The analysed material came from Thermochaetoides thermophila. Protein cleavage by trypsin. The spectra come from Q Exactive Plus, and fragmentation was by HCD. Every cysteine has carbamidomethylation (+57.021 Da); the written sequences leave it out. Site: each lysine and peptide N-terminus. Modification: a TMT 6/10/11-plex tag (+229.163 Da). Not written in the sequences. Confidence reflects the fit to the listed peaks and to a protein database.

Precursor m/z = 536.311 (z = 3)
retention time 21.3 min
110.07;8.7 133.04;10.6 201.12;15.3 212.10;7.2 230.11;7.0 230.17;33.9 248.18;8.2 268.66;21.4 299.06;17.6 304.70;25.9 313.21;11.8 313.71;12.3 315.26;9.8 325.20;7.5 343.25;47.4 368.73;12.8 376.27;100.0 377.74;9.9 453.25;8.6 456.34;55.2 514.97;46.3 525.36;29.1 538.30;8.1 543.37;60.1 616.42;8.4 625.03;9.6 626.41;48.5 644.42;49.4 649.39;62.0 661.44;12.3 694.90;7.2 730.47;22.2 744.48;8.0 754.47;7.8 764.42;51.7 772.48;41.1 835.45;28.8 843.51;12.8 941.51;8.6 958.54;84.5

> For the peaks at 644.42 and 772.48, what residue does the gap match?
Here the gap is 128.06, a match for glutamine (Q) with its residue mass of 128.06.

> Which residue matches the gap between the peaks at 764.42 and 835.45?
Taking the difference yields 71.03, in agreement with alanine (A), residue mass 71.04.

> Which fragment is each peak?
376.27 y1; 268.66 y2++; 649.39 y3; 325.20 y3++; 764.42 y4; 835.45 y5; 343.25 b1; 456.34 b2; 543.37 b3; 644.42 b4; 772.48 b5; 843.51 b6; 958.54 b7; 525.36 b3-H2O; 626.41 b4-H2O; 754.47 b5-H2O; 941.51 b7-NH3; 315.26 a1; 616.42 a4; 744.48 a5; 201.12 int(IS); 212.10 int(TQ-H2O); 230.11 int(TQ); 133.04 Imm-C(cam); 230.17 cleaved tag

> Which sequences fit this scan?
LISTQADLCK (0.99)

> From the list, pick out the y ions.
y1, y2, y3, y4 and y5.